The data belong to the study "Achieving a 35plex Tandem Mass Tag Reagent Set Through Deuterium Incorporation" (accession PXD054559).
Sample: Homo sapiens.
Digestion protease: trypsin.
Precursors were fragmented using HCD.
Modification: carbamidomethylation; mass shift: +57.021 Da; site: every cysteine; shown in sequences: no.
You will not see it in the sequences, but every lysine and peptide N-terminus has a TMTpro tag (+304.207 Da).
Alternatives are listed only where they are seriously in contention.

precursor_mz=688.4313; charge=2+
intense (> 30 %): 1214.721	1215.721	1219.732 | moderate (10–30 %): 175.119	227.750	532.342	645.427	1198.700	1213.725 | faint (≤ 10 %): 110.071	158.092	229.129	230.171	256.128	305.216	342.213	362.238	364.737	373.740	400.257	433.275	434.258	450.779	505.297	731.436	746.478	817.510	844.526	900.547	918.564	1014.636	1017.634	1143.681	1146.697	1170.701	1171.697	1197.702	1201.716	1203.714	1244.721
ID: GAVLTATVLAR
Reliability: almost certain
Elemental formula: C55[13C]7H111N15[15N]2O17 | Theoretical neutral mass: 1374.8519 Da | Precursor mass error: -2.8 ppm | Explained intensity: 27% | Cleavages seen: 9 of 10 | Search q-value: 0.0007 | Source protein: Intercellular adhesion molecule 5 (ICAM5, Q9UMF0) | Location: 178-188 | Species: Homo sapiens | Precursor neutral mass: 1374.848 Da | Order taken from the database: L9-A10
Marked peaks: y1-17 = 158.092; y1 = 175.119; y2-17 = 229.129; intact tag = 305.216; y3-17 = 342.213; b1 = 362.238; b2 = 433.275; b3 = 532.342; b4 = 645.427; y7 = 731.436; b5 = 746.478; b6 = 817.510; y8 = 844.526; b7-18 = 900.547; b7 = 918.564; y10 = 1014.636; b8 = 1017.634